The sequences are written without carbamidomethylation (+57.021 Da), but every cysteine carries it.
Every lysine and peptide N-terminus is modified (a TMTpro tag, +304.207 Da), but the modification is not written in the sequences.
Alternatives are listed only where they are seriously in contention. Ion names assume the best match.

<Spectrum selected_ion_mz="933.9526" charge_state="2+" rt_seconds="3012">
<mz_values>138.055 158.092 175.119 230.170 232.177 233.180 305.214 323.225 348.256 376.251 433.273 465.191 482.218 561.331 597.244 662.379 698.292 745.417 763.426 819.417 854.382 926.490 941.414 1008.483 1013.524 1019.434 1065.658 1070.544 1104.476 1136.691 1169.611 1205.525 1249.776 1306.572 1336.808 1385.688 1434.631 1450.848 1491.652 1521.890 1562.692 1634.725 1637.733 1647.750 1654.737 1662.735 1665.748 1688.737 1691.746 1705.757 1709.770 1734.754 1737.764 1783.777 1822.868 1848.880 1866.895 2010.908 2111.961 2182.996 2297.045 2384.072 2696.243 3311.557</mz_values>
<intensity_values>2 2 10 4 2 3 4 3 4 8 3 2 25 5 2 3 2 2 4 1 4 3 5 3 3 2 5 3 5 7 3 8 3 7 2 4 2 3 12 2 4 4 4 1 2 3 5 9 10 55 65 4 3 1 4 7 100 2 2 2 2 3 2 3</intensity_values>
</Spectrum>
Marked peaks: y1 at 175.119; y3 at 482.218; y4 at 597.244; y5 at 698.292; y7 at 854.382; y8 at 941.414; y9 at 1104.476; y10 at 1205.525; y11 at 1306.572; y12 at 1434.631; y13 at 1491.652; b1 at 376.251; b2 at 433.273; b3 at 561.331; b4 at 662.379; b5 at 763.426; b6 at 926.490; b7 at 1013.524; b8 at 1070.544; b9 at 1169.611; b11 at 1385.688; y1-17 at 158.092; y3-17 at 465.191; b5-18 at 745.417; a1 at 348.256; parent at 1866.895; tag ion at 305.214
Best candidate: AGQTTYSGVTDCFR, probability 99%
Theoretical neutral mass: 1865.8903 Da
Mass error: +0.2 ppm
Matched intensity: 49%
Bond coverage: 12 of 13
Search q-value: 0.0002
Protein: Electrogenic aspartate/glutamate antiporter SLC25A13, mitochondrial (Slc25a13, F1LZW6)
Position in protein: 555-568
Taxon: Rattus norvegicus

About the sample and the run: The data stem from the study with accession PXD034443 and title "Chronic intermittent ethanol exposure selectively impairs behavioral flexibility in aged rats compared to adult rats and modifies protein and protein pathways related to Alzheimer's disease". Derived from Rattus norvegicus. The sample: material: hippocampus; time: aged (70 weeks old at start); tmt mix: ethanol gavage and water gavage rats; fraction: 21. Digestion: trypsin. Measurements were performed with Q Exactive HF as the instrument.